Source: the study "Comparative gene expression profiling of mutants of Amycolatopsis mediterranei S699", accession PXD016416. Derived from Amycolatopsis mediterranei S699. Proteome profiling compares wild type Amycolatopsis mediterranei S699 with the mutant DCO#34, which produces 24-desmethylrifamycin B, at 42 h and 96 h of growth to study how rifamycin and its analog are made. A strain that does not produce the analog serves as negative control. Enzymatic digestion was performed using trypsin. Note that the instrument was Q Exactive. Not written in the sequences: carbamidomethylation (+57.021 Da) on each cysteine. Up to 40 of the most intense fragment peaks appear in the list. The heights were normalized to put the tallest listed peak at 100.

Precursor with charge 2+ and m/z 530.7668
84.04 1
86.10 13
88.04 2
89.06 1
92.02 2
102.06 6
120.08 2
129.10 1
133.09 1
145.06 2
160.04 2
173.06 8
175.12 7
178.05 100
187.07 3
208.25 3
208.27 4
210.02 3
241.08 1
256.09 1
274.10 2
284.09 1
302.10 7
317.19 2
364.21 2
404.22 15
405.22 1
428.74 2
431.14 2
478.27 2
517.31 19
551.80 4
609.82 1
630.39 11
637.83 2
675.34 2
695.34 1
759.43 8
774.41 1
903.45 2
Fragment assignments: 84.04 imm(E-H2O), 86.10 imm(L/I), 88.04 a1, 102.06 imm(E), 145.06 a2, 173.06 b2, 175.12 y1, 274.10 a3, 284.09 b3-H2O, 302.10 b3, 317.19 y3, 404.22 y4, 431.14 b4, 517.31 y5, 630.39 y6, 759.43 y7
Likeliest peptide: DGEELLSAAR - confident, 99%
Modifications: none
Calculated monoisotopic mass: 1059.5197 Da
Precursor error: -0.6 ppm
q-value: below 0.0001
Source protein: DUF885 domain-containing protein (RAM_15115, A0A9R0NVR3)
Protein positions: 850-859
Stretches of unproven order: D1-G2